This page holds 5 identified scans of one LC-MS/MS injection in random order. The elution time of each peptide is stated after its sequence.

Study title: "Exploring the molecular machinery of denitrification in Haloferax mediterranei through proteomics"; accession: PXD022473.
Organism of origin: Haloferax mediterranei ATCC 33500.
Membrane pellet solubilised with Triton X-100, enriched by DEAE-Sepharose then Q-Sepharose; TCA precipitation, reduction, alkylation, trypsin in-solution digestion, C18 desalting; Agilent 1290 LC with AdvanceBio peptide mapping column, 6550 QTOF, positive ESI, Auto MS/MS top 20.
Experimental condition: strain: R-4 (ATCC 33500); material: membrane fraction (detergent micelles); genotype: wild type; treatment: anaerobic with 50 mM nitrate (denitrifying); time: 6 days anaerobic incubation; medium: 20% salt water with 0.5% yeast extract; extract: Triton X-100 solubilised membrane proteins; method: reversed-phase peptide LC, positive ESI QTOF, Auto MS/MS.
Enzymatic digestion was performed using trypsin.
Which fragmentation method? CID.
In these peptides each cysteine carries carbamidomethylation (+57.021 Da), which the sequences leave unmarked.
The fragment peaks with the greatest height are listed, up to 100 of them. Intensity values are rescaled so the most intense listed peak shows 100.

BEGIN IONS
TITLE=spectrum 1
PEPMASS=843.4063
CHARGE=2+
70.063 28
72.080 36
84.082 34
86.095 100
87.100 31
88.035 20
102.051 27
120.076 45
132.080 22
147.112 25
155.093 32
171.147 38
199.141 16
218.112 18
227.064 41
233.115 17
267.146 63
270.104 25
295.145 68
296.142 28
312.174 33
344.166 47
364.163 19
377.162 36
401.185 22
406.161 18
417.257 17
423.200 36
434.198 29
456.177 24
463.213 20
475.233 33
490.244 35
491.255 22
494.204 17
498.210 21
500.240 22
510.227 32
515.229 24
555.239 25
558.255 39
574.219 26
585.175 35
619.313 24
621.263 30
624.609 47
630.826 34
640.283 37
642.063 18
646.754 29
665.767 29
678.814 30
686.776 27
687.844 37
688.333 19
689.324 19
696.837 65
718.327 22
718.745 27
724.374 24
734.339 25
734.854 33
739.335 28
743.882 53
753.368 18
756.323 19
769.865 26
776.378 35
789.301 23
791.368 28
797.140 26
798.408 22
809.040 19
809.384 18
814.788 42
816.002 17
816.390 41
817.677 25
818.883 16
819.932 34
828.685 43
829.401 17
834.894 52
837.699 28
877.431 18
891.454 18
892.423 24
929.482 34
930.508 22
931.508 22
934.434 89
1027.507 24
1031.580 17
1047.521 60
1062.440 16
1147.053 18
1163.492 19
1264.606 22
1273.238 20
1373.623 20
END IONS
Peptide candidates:
1. FFQSELGTSAQIDDK | 0.99
Fragment assignments:
L/I immonium	86.095
y9+	934.434
b2+	295.145
a2+	267.146
y10+	1047.521
prec-NH3++	834.894
y3+	377.162
b3+	423.200
y7+	776.378
y4+	490.244
b4+	510.227
b5-H2O+	621.263
b7-H2O+	791.368
y14++	769.865
b6-H2O+	734.339
y1+	147.112
b8-H2O+	892.423
y13-H2O+	1373.623
y8+	877.431
b7+	809.384
tR = 57.7 min

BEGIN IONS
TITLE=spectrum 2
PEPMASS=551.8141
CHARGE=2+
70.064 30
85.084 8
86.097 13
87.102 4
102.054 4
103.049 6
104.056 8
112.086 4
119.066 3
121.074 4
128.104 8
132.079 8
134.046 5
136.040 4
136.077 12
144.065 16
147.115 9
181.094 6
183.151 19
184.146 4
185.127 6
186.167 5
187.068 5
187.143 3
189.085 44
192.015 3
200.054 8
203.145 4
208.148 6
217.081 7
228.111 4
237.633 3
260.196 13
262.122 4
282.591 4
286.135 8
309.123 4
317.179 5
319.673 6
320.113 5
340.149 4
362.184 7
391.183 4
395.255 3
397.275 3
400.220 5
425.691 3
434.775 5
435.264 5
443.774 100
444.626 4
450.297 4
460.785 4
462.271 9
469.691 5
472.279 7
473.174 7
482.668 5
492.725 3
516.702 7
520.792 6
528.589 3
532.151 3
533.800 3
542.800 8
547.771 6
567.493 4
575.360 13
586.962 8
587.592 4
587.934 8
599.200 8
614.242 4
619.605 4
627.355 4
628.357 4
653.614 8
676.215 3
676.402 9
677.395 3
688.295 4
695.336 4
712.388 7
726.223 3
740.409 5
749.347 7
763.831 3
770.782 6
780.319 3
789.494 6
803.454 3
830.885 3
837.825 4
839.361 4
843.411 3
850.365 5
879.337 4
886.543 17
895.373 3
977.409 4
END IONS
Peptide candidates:
1. DTPLTLAMIK | 0.99
Fragment assignments:
y8++	443.774
a2+	189.085
P immonium	70.064
y8+	886.543
L/I immonium	86.097
y2+	260.196
y5+	575.360
y4+	462.271
y1+	147.115
y6+	676.402
a3+	286.135
prec-H2O++	542.800
b7+	712.388
b2+	217.081
y7+	789.494
internal LA	185.127
y8-NH3++	435.264
y8-H2O++	434.775
internal PLTLAM	627.355
b8+	843.411
y7++	395.255
tR = 75.5 min

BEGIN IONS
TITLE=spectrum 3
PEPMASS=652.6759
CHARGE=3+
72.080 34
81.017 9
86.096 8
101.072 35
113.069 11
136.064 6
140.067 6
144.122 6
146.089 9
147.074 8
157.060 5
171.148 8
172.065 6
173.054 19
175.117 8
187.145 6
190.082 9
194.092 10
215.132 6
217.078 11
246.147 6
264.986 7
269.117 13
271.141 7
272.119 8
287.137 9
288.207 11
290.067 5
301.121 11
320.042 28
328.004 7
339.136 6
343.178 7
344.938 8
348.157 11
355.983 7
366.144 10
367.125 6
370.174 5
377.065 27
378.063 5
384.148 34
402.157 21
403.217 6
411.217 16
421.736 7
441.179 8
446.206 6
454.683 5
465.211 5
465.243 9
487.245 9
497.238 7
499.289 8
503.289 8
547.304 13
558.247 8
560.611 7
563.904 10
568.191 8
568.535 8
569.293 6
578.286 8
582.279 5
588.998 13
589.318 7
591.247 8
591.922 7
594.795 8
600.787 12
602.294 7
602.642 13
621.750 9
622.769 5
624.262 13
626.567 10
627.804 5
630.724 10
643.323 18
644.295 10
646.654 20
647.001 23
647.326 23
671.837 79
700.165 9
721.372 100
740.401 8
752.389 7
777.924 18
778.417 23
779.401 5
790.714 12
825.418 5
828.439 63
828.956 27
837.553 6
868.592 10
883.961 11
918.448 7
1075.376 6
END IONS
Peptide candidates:
1. DGQTIVGVETDRPNGELR | 0.90
Fragment assignments:
y13++	721.372
y12++	671.837
y15++	828.439
Q immonium	101.072
b4-H2O+	384.148
V immonium	72.080
prec-NH3+++	647.001
b4+	402.157
prec-H2O+++	646.654
b2+	173.054
y14++	777.924
y11++	643.323
y2+	288.207
y16-NH3++	883.961
y1+	175.117
L/I immonium	86.096
y6++	343.178
b5-H2O+	497.238
b8-H2O+	752.389
b12-NH3++	627.804
tR = 47.8 min

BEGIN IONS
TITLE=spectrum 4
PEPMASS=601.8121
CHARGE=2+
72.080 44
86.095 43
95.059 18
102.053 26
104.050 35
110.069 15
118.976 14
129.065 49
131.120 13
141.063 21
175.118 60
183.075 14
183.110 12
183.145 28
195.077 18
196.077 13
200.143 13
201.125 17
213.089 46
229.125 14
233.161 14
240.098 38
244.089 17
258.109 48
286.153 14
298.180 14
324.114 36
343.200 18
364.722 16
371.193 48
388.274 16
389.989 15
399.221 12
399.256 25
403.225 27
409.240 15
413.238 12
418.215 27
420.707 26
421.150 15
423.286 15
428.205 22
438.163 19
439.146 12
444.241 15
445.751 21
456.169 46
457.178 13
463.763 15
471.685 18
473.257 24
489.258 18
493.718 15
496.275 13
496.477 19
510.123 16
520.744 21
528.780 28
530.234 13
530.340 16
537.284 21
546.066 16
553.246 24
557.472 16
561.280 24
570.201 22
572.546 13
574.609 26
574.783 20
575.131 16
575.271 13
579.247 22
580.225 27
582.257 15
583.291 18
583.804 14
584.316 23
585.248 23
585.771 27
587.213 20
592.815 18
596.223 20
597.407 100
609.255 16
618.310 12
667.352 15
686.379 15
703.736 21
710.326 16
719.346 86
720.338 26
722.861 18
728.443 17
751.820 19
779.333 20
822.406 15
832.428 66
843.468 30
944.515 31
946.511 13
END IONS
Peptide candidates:
1. AGELLTEAGWR | 0.99
Fragment assignments:
y6+	719.346
y7+	832.428
y1+	175.118
b2+	129.065
b4+	371.193
b3+	258.109
L/I immonium	86.095
b3-H2O+	240.098
y9-H2O++	528.780
y3+	418.215
y8++	473.257
y4+	489.258
prec-H2O++	592.815
internal GELL	413.238
y5+	618.310
Probably mixed in: EQTDMPLLVR [z=2] - y5+ 597.407, y6+ 728.443, y7+ 843.468, y8+ 944.515
tR = 61.2 min

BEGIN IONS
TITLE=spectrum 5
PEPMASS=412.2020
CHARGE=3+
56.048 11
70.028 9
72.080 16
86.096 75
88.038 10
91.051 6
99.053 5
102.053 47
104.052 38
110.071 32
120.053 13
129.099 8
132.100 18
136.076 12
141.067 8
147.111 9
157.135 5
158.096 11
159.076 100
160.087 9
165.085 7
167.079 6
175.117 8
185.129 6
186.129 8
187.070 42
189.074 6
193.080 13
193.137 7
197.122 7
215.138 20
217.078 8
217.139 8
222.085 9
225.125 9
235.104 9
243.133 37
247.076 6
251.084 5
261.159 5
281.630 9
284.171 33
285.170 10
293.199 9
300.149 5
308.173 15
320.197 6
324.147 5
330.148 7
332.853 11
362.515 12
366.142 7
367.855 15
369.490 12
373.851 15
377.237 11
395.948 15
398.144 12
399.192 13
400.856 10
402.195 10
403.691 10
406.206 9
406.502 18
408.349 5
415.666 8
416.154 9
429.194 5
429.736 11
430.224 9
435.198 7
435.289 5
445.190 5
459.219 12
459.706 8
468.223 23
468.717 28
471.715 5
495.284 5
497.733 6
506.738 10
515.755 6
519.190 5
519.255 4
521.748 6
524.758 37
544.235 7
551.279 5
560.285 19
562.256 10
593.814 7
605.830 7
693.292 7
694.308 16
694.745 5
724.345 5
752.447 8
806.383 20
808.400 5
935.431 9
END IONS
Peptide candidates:
1. DALELMYDHK | 0.90
Fragment assignments:
a2+	159.076
L/I immonium	86.096
E immonium	102.053
b2+	187.070
M immonium	104.052
internal LE	243.133
y8++	524.758
y2+	284.171
H immonium	110.071
y7++	468.223
y6+	806.383
internal LE-CO	215.138
y9++	560.285
y9+++	373.851
y3+	399.192
Y immonium	136.076
y7-H2O++	459.219
a1+	88.038
y4+	562.256
y6++	403.691
y1+	147.111
y4++	281.630
internal YDH	416.154
y7+	935.431
y7-NH3++	459.706
y5+	693.292
y8-H2O++	515.755
internal AL	185.129
b4+	429.194
y9-H2O++	551.279
b3+	300.149
tR = 53.4 min